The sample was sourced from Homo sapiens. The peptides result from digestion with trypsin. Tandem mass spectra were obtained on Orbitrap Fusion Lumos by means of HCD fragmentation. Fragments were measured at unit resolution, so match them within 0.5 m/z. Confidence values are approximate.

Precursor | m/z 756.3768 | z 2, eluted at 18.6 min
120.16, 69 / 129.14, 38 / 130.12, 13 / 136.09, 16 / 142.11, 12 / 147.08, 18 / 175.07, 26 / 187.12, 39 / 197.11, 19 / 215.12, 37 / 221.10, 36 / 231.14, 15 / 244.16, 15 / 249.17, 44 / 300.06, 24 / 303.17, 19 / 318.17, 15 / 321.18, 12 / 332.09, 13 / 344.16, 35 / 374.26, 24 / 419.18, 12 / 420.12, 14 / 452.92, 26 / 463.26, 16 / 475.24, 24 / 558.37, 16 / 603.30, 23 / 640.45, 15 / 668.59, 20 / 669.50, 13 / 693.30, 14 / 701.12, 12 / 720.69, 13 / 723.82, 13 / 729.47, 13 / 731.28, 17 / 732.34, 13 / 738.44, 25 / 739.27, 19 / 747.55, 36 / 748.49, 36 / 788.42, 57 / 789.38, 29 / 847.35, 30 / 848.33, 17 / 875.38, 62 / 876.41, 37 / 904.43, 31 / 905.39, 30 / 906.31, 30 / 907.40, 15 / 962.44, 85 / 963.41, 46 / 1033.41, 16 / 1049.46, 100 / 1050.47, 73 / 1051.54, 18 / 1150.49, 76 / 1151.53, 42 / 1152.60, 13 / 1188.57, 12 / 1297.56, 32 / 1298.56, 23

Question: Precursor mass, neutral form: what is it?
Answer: That works out to 1510.739 Da: (m/z − 1.00728) × 2.

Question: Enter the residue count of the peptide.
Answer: Length: 14 residues.

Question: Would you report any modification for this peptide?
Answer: The answer is no.

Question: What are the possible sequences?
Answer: LTFTSSSGQQTAQR (prob. 0.99)

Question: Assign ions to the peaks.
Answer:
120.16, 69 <Imm-F> / 129.14, 38 <?> / 130.12, 13 <?> / 136.09, 16 <?> / 142.11, 12 <?> / 147.08, 18 <?> / 175.07, 26 <y1> / 187.12, 39 <a2> / 197.11, 19 <b2-H2O> / 215.12, 37 <b2> / 221.10, 36 <?> / 231.14, 15 <?> / 244.16, 15 <?> / 249.17, 44 <?> / 300.06, 24 <?> / 303.17, 19 <y2> / 318.17, 15 <?> / 321.18, 12 <?> / 332.09, 13 <?> / 344.16, 35 <b3-H2O> / 374.26, 24 <y3> / 419.18, 12 <?> / 420.12, 14 <?> / 452.92, 26 <?> / 463.26, 16 <b4> / 475.24, 24 <y4> / 558.37, 16 <?> / 603.30, 23 <y5> / 640.45, 15 <y12-H2O 2+> / 668.59, 20 <?> / 669.50, 13 <?> / 693.30, 14 <?> / 701.12, 12 <?> / 720.69, 13 <?> / 723.82, 13 <?> / 729.47, 13 <?> / 731.28, 17 <y6> / 732.34, 13 <?> / 738.44, 25 <?> / 739.27, 19 <?> / 747.55, 36 <prec-H2O 2+> / 748.49, 36 <?> / 788.42, 57 <y7> / 789.38, 29 <y7 13C> / 847.35, 30 <?> / 848.33, 17 <?> / 875.38, 62 <y8> / 876.41, 37 <y8 13C> / 904.43, 31 <?> / 905.39, 30 <?> / 906.31, 30 <?> / 907.40, 15 <?> / 962.44, 85 <y9> / 963.41, 46 <y9 13C> / 1033.41, 16 <?> / 1049.46, 100 <y10> / 1050.47, 73 <y10 13C> / 1051.54, 18 <?> / 1150.49, 76 <y11> / 1151.53, 42 <y11 13C> / 1152.60, 13 <?> / 1188.57, 12 <?> / 1297.56, 32 <y12> / 1298.56, 23 <y12 13C>

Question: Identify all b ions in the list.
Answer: b2 and b4.

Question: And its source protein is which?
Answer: Complement C3 (C3, P01024), residues 644 to 657.